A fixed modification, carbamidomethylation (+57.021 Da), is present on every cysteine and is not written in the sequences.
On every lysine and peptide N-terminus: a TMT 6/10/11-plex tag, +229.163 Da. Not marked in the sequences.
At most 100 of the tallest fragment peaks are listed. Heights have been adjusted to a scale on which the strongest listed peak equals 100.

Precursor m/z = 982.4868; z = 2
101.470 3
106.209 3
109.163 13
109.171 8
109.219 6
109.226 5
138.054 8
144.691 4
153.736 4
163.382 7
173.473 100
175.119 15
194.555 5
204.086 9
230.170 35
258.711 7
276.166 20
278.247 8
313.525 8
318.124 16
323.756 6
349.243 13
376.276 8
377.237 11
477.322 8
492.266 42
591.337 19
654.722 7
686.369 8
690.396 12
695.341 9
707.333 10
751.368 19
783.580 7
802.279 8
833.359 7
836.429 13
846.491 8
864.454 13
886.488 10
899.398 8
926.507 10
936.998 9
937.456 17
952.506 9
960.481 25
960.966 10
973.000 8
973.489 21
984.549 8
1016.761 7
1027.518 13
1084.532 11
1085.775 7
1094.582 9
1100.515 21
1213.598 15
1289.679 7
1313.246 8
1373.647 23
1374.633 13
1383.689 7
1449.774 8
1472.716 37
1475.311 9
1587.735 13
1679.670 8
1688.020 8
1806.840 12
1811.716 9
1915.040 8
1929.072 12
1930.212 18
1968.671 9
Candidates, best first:
- FDVCLYTTTAASETR | 0.99
PTMs: only the fixed ones; Chemical formula: C82[13C]4H135N20[15N]O29S; Calculated monoisotopic mass: 1962.9560 Da; Intensity explained: 38%; Cleavages seen: 9 of 14; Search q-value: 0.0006; Protein: Hydroxyproline-rich cell wall protein (CHLRE_16g693600v5, A0A2K3CSD7); Position in protein: 20-34; Organism: Chlamydomonas reinhardtii; Neutral mass: 1962.959 Da
Fragment ions:
492.266,b2
1472.716,b11
230.170,whole tag
1373.647,y12
973.489,parent-H2O++
1100.515,y10
276.166,y2
591.337,b3
751.368,b4
937.456,y9
1213.598,y11
175.119,y1
1587.735,y14
864.454,b5
349.243,a1
1027.518,b6
377.237,b1
1383.689,b10-H2O

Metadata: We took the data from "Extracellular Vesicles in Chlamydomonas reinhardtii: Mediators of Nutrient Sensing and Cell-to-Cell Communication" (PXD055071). Origin (species): Chlamydomonas reinhardtii. Experimental condition: material: extracellular vesicles from culture medium. Digestion: trypsin. Instrument: Orbitrap Fusion (fragmentation by HCD).